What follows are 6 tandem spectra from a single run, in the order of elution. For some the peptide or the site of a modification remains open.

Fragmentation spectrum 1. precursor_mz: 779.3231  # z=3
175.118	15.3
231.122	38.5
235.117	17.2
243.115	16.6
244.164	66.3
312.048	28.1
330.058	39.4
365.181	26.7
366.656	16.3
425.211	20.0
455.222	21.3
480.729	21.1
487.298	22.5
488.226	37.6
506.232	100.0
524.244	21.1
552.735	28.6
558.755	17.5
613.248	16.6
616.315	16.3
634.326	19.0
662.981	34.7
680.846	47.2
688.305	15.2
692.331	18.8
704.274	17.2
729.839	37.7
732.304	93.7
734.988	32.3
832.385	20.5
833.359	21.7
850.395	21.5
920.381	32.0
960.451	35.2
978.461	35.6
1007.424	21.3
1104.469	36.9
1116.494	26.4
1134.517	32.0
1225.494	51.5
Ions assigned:
ion	m/z
internal-HP	235.117
y2+	244.164
y6++	366.656
y9-H3PO4++	455.222
b9-H2O++	480.729
b4-H2O+	506.232
b4+	524.244
y10++	552.735
y6-H3PO4+	634.326
b6+	692.331
y6+	732.304
b8-H2O+	832.385
y7+	833.359
b8+	850.395
y8+	920.381
b9-H2O+	960.451
b9+	978.461
y9+	1007.424
y10+	1104.469
b11-H3PO4+	1134.517
Likeliest peptide: EEKHPASAQSS[Phospho]PSSTPHSS[Phospho]PK, favoured or EEKHPASAQSS[Phospho]PSSTPHS[Phospho]SPK, outside chance or EEKHPASAQS[Phospho]SPSSTPHSS[Phospho]PK, outside chance

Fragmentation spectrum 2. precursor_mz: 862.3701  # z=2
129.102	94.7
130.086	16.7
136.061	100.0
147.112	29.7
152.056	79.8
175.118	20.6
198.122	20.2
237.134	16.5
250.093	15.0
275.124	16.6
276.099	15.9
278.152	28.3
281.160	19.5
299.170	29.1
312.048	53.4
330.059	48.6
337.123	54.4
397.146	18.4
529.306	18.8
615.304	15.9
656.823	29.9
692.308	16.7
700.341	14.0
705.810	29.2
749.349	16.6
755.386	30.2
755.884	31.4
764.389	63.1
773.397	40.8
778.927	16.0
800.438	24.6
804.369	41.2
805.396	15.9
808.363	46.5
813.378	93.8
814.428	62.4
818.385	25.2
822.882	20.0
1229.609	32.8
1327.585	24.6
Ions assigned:
ion	m/z
y1-H2O+	129.102
y1-NH3+	130.086
y1+	147.112
b2-H2O+	198.122
y2+	278.152
b3-H3PO4+	299.170
b3+	397.146
y12-H3PO4++	615.304
y13-H3PO4++	705.810
y8+	808.363
parent-H3PO4++	813.378
b7-H3PO4+	818.385
y12-H3PO4+	1229.609
y12+	1327.585
Likeliest peptide: KST[Phospho]PVRS[Phospho]PGGSTMMK, favoured or KS[Phospho]TPVRS[Phospho]PGGSTMMK, outside chance

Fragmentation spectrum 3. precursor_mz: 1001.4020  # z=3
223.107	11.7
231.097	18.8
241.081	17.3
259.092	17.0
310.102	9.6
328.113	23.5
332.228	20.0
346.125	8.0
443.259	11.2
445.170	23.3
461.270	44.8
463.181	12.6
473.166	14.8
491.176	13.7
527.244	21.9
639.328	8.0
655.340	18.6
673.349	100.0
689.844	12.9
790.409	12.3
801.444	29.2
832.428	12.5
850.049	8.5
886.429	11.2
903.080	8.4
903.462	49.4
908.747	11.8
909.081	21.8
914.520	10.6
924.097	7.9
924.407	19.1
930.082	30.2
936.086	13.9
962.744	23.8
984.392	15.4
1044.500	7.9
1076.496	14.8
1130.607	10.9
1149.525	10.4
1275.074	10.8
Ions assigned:
ion	m/z
a2+	231.097
b2-H2O+	241.081
b2+	259.092
b3-H2O+	328.113
y3+	332.228
b3+	346.125
y4-H2O+	443.259
y4+	461.270
b4-H2O+	491.176
internal-PDEGK	527.244
y11++	639.328
y6-H2O+	655.340
y6+	673.349
y12++	689.844
y7+	801.444
y8+	914.520
y10+	1130.607
Likeliest peptide: EESYES[Phospho]S[Phospho]GEHESLTM[Oxidation]ESLKPDEGKK, outside chance or EESYES[Phospho]SGEHES[Phospho]LTM[Oxidation]ESLKPDEGKK, outside chance or EESYESS[Phospho]GEHES[Phospho]LTM[Oxidation]ESLKPDEGKK, outside chance

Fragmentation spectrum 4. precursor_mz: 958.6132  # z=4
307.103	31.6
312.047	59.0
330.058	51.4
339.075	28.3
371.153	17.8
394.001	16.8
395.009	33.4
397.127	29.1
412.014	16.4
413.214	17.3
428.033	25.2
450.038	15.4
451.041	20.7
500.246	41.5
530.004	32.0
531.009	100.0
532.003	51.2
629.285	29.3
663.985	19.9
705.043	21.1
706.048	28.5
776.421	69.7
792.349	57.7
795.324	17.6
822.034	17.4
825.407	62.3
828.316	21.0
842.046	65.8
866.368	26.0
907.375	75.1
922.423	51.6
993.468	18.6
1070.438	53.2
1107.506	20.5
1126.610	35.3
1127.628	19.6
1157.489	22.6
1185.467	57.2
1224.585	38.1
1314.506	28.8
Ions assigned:
ion	m/z
b4+	371.153
y3+	413.214
y4+	500.246
y5+	629.285
y6+	792.349
b7+	795.324
y13++	828.316
b8+	866.368
y7+	907.375
y8+	1070.438
b10+	1157.489
y9+	1185.467
y10+	1314.506
Likeliest peptide: TPGDFNYAYQKPES[Phospho]TTES[Phospho]PDEEDYDYESHEK, outside chance or TPGDFNYAYQKPEST[Phospho]TES[Phospho]PDEEDYDYESHEK, outside chance or TPGDFNYAYQKPESTT[Phospho]ES[Phospho]PDEEDYDYESHEK, outside chance or TPGDFNYAYQKPES[Phospho]TT[Phospho]ESPDEEDYDYESHEK, outside chance

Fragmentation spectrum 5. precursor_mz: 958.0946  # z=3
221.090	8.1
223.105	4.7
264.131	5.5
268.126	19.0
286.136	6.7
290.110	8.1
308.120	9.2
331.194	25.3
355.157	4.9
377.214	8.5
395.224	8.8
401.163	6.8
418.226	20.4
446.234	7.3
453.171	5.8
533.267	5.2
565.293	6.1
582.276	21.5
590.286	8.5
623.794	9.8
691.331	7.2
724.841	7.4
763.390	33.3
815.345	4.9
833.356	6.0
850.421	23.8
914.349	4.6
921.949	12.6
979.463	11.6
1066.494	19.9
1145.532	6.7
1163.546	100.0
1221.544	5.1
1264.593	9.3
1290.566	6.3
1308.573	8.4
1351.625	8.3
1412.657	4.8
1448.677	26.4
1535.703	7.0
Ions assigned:
ion	m/z
b2+	221.090
internal-PST-H2O	268.126
internal-PST	286.136
b3-H2O+	290.110
b3+	308.120
y3+	331.194
internal-PPLS	395.224
internal-PSES	401.163
y4+	418.226
b4-H2O+	453.171
y5+	565.293
y11++	582.276
y12-H2O++	623.794
y14++	724.841
y7+	763.390
y8+	850.421
y18++	921.949
y9+	979.463
y10+	1066.494
y11-H2O+	1145.532
y11+	1163.546
y12+	1264.593
y13+	1351.625
y14+	1448.677
y15+	1535.703
Likeliest peptide: GYSYFTGSS[Phospho]PPLSPSTPSESPTFSPSK, favoured or GYSYFTGS[Phospho]SPPLSPSTPSESPTFSPSK, outside chance or GYSYFT[Phospho]GSSPPLSPSTPSESPTFSPSK, outside chance

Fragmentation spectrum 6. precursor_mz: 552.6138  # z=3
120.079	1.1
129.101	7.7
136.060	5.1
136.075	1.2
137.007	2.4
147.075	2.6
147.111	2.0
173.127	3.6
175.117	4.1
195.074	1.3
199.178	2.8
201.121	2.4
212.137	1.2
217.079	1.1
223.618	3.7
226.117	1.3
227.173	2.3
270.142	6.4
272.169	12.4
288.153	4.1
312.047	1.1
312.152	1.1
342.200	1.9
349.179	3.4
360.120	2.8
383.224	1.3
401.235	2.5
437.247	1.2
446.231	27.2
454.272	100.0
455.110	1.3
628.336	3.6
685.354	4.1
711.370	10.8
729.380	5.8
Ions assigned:
ion	m/z
a2+	147.075
y1+	175.117
y4++	223.618
b3-H2O+	270.142
b3+	288.153
internal-LLD	342.200
y3+	349.179
b4-H2O+	383.224
b4+	401.235
y4+	446.231
y6-H3PO4+	628.336
y7-H3PO4+	729.380
Likeliest peptide: SSLLLDTVTS[Phospho]IPSSR, probable or SSLLLDTVT[Phospho]SIPSSR, outside chance
Order not shown by the fragments: S1-L3, L5-I11

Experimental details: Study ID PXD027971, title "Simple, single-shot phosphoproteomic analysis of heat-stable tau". Species in the dataset: Macaca mulatta and Rattus norvegicus. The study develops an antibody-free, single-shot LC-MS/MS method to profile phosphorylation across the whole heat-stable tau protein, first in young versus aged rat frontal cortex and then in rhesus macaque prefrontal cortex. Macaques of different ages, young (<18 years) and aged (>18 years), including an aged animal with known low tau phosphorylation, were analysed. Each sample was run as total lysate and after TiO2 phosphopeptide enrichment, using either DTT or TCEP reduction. The protease here was trypsin. What were the spectra measured on? Q Exactive.